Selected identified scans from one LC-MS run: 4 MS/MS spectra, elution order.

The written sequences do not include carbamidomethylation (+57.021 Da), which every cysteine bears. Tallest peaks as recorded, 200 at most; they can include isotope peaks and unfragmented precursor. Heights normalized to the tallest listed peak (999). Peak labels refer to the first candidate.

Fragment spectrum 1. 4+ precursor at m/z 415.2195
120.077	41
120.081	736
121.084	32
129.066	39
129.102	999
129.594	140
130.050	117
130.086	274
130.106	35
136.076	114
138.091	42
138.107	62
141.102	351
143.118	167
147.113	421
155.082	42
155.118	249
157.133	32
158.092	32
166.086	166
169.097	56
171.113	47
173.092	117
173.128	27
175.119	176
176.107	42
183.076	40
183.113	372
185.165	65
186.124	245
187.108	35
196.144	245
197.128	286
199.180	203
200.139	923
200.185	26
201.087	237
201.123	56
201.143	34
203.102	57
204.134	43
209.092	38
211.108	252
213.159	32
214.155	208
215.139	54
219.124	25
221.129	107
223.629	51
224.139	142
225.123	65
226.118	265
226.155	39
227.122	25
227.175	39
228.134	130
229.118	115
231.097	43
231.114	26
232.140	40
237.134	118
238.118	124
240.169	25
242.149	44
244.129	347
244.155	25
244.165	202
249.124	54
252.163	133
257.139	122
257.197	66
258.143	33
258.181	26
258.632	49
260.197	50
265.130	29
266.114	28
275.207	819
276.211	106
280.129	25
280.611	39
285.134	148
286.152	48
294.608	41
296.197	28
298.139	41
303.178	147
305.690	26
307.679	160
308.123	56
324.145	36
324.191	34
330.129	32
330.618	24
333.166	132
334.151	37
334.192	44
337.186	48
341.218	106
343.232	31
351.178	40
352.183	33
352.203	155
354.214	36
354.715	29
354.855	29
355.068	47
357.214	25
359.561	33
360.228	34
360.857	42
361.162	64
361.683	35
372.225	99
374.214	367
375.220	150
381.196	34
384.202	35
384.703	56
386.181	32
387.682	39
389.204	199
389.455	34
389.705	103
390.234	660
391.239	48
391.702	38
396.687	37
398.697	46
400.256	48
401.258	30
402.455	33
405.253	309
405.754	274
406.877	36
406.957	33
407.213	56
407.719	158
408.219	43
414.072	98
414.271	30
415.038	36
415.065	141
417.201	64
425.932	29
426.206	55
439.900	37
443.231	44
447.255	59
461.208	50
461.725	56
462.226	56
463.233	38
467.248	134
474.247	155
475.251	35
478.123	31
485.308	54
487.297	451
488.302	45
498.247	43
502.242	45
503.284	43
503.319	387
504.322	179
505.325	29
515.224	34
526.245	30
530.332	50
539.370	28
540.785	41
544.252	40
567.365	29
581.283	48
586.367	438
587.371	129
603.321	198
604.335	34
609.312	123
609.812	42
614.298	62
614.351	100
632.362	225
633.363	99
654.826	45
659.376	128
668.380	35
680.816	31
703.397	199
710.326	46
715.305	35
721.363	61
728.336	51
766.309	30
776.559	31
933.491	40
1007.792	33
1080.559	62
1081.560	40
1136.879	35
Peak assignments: 147.113 (y1) | 275.207 (y2) | 138.107 (y2^2) | 390.234 (y3) | 503.319 (y4) | 252.163 (y4^2) | 632.362 (y5) | 703.397 (y6) | 352.203 (y6^2) | 933.491 (y8) | 467.248 (y8^2) | 1080.559 (y9) | 540.785 (y9^2) | 360.857 (y9^3) | 609.312 (y10^2) | 228.134 (b2) | 129.102 (y1-18) | 130.086 (y1-17) | 257.197 (y2-18) | 258.181 (y2-17) | 129.594 (y2-17^2) | 372.225 (y3-18) | 187.108 (y3-17^2) | 485.308 (y4-18) | 614.351 (y5-18) | 307.679 (y5-18^2) | 407.719 (y7-18^2) | 211.108 (b2-17) | 200.139 (a2) | 330.129 (internal EAE) | 351.178 (internal NVH) | 357.214 (internal IDK) | 384.202 (internal VHF) | 386.181 (internal HFT) | 498.247 (internal NVHF) | 515.224 (internal HFTE) | 120.081 (immonium F) | 121.084 (immonium F+i) | 276.211 (y2+i) | 391.239 (y3+i) | 408.219 (y7-18^2+i) | 504.322 (y4+i) | 505.325 (y4+2i) | 609.812 (y10^2+i) | 633.363 (y5+i) | 1081.560 (y9+i)
What it could be:
1. NINVHFTEAEIDKK (99%)
Organism: Roseburia intestinalis

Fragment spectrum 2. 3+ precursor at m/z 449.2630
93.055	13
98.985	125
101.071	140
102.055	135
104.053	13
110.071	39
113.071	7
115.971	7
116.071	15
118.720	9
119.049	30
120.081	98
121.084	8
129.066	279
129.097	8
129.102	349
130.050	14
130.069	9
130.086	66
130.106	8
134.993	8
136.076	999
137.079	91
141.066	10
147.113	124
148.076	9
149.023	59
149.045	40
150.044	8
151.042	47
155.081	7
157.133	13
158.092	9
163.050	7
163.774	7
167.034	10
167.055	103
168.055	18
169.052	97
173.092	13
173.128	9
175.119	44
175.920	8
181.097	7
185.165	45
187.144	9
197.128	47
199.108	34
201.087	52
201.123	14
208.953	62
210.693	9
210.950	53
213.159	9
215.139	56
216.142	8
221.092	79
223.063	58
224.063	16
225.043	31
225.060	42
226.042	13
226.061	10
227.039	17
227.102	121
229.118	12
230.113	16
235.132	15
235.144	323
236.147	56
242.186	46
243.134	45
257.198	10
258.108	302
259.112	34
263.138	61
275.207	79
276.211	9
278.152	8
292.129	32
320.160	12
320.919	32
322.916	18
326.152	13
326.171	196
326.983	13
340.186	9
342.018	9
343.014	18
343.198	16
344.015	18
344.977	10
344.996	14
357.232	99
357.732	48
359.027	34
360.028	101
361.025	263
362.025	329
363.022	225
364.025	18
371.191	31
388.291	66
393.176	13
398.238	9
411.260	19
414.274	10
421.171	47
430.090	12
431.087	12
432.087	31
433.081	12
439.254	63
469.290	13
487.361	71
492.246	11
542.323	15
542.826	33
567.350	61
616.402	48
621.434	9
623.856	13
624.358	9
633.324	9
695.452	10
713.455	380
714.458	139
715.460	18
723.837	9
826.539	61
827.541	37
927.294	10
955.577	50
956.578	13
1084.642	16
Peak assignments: 147.113 (y1) | 275.207 (y2) | 388.291 (y3) | 487.361 (y4) | 616.402 (y5) | 713.455 (y6) | 357.232 (y6^2) | 826.539 (y7) | 955.577 (y8) | 542.323 (y10^2) | 623.856 (y11^2) | 263.138 (b2) | 320.160 (b3) | 633.324 (b6) | 129.102 (y1-18) | 130.086 (y1-17) | 257.198 (y2-18) | 469.290 (y8-18^2) | 235.144 (a2) | 258.108 (internal GAE) | 292.129 (internal YGA) | 326.171 (internal PEV) | 340.186 (internal ELP) | 371.191 (internal GAEL) | 421.171 (internal YGAE) | 439.254 (internal LPEV) | 567.350 (internal PEVLK) | 102.055 (immonium E) | 136.076 (immonium Y) | 137.079 (immonium Y+i) | 236.147 (a2+i) | 259.112 (internal GAE+i) | 276.211 (y2+i) | 357.732 (y6^2+i) | 624.358 (y11^2+i) | 714.458 (y6+i) | 715.460 (y6+2i) | 827.541 (y7+i) | 956.578 (y8+i)
What it could be:
1. VYGAELPEVLKK (99%)
Organism: Roseburia intestinalis

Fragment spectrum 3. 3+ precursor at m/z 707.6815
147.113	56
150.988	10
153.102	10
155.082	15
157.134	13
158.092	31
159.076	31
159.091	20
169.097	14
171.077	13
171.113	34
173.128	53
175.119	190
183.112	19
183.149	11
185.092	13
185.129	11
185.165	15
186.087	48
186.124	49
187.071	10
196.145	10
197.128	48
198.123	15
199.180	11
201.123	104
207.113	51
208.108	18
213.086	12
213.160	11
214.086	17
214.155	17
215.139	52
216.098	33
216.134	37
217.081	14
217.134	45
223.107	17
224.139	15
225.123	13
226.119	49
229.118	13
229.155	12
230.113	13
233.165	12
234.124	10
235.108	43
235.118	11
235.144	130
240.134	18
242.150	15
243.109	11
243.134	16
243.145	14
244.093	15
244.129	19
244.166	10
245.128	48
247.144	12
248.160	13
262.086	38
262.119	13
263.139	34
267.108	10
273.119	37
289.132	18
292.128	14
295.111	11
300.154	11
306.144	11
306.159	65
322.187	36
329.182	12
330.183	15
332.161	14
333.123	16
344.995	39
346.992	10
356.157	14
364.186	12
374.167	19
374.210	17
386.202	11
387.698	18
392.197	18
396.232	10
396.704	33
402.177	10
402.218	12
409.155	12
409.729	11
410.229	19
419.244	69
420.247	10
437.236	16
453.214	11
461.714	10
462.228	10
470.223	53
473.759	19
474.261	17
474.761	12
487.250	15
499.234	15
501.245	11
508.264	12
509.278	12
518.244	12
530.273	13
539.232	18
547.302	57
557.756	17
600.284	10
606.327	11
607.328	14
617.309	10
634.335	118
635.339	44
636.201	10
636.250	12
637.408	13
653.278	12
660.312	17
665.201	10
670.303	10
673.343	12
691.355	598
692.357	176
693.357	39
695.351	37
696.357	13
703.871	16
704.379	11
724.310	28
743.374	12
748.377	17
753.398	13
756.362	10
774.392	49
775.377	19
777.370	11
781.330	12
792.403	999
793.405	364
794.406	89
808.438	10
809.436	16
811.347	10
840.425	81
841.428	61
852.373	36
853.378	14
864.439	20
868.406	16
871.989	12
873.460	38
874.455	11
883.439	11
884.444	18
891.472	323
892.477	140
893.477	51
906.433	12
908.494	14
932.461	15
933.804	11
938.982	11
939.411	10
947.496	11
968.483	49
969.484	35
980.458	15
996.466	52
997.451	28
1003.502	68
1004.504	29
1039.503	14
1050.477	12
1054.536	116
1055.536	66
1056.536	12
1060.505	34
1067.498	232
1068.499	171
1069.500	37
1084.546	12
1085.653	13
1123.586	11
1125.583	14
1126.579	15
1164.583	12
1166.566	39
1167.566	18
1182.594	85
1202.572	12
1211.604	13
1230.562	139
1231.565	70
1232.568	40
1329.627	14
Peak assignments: 175.119 (y1) | 306.159 (y2) | 419.244 (y3) | 547.302 (y4) | 634.335 (y5) | 691.355 (y6) | 792.403 (y7) | 396.704 (y7^2) | 891.472 (y8) | 1054.536 (y9) | 1125.583 (y10) | 1182.594 (y11) | 216.134 (b2) | 607.328 (b5) | 868.406 (b7) | 470.223 (b8^2) | 996.466 (b9) | 1067.498 (b10) | 1230.562 (b11) | 1329.627 (b12) | 158.092 (y1-17) | 289.132 (y2-17) | 402.218 (y3-17) | 530.273 (y4-17) | 617.309 (y5-17) | 673.343 (y6-18) | 774.392 (y7-18) | 775.377 (y7-17) | 387.698 (y7-18^2) | 873.460 (y8-18) | 437.236 (y8-18^2) | 1164.583 (y11-18) | 198.123 (b2-18) | 461.714 (b8-17^2) | 932.461 (b9-64) | 1003.502 (b10-64) | 1050.477 (b10-17) | 1166.566 (b11-64) | 1039.503 (a10) | 1202.572 (a11) | 159.076 (internal TG) | 173.128 (internal VT-28) | 183.112 (internal VT-18) | 185.092 (internal SP) | 186.087 (internal NA) | 201.123 (internal VT) | 207.113 (internal AY-28) | 214.155 (internal QL-28) | 216.098 (internal SQ) | 217.134 (internal PF-28) | 235.108 (internal AY) | 235.144 (internal YV-28) | 242.150 (internal QL) | 243.109 (internal NAG) | 245.128 (internal PF) | 262.086 (internal M(+15.99)N) | 263.139 (internal YV) | 273.119 (internal GSQ) | 292.128 (internal GAY) | 295.111 (internal FM(+15.99)) | 329.182 (internal SQL) | 332.161 (internal SPF) | 333.123 (internal M(+15.99)NA) | 364.186 (internal YVT) | 374.167 (internal TGSQ) | 386.202 (internal GSQL) | 392.197 (internal PFF) | 409.155 (internal FM(+15.99)N) | 539.232 (internal PFFM(+15.99)) | 653.278 (internal PFFM(+15.99)N) | 724.310 (internal PFFM(+15.99)NA) | 420.247 (y3+i) | 635.339 (y5+i) | 692.357 (y6+i) | 693.357 (y6+2i) | 793.405 (y7+i) | 794.406 (y7+2i) | 892.477 (y8+i) | 893.477 (y8+2i) | 1004.504 (b10-64+i) | 1055.536 (y9+i) | 1056.536 (y9+2i) | 1068.499 (b10+i) | 1069.500 (b10+2i) | 1126.579 (y10+i) | 1167.566 (b11-64+i) | 1231.565 (b11+i) | 1232.568 (b11+2i)
What it could be:
1. KSPFFM(+15.99)NAGAYVTGSQLMR (99%)

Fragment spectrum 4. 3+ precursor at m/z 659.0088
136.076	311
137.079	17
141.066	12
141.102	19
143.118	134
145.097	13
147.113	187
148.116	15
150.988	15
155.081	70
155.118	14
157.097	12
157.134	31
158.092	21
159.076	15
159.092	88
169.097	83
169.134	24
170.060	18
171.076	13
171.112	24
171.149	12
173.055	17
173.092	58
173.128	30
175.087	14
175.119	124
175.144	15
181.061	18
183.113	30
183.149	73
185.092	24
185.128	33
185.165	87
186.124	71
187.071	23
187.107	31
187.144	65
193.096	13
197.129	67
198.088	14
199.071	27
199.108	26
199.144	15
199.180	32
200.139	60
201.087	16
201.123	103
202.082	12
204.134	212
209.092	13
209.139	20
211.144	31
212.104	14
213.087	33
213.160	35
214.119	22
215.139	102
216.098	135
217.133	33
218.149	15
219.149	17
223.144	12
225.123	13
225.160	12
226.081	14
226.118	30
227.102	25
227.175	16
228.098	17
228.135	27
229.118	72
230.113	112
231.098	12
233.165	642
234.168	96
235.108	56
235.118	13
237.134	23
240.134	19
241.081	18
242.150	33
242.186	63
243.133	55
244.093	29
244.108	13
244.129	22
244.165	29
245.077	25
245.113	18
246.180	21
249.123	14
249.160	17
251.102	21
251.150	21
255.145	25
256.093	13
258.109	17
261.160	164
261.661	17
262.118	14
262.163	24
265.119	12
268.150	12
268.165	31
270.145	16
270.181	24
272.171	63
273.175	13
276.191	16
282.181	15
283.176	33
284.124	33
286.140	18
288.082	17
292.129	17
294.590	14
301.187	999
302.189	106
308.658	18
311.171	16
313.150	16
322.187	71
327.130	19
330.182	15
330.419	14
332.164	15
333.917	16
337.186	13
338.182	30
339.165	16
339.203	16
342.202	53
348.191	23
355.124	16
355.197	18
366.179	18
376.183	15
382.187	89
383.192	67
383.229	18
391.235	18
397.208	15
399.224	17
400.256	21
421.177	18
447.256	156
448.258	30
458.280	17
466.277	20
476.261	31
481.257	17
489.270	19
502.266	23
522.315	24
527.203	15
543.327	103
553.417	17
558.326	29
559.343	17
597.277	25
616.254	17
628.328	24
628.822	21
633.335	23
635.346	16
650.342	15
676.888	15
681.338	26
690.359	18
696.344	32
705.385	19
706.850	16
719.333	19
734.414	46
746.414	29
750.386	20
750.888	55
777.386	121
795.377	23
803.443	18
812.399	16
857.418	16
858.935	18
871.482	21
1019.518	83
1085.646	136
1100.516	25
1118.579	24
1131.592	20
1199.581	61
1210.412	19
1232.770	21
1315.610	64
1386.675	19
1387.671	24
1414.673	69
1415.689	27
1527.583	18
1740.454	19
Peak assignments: 147.113 (y1) | 204.134 (y2) | 301.187 (y3) | 400.256 (y4) | 558.326 (y6) | 1019.518 (y10) | 1118.579 (y11) | 628.328 (y12^2) | 750.386 (y14^2) | 261.160 (b2) | 348.191 (b3) | 186.124 (y2-18) | 187.107 (y2-17) | 283.176 (y3-18) | 383.229 (y4-17) | 330.182 (b3-18) | 233.165 (a2) | 311.171 (internal GVPG) | 313.150 (internal SQP) | 355.197 (internal TGVP) | 382.187 (internal PFH) | 481.257 (internal PFHV) | 681.338 (internal PFHVAE) | 148.116 (y1+i) | 234.168 (a2+i) | 262.163 (b2+i) | 302.189 (y3+i)
What it could be:
1. FLSQPFHVAENFTGVPGK (99%)
Organism: Roseburia intestinalis

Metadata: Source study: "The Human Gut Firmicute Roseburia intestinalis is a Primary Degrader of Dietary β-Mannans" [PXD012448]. The sample derives from Roseburia intestinalis L1-82. Sample conditions: strain: L1-82; genome: PRJNA30005; medium: YCFA with 0.5% acetylated galactoglucomannan; time: mid-exponential phase. Protein cleavage by trypsin. Setup: Q Exactive, HCD.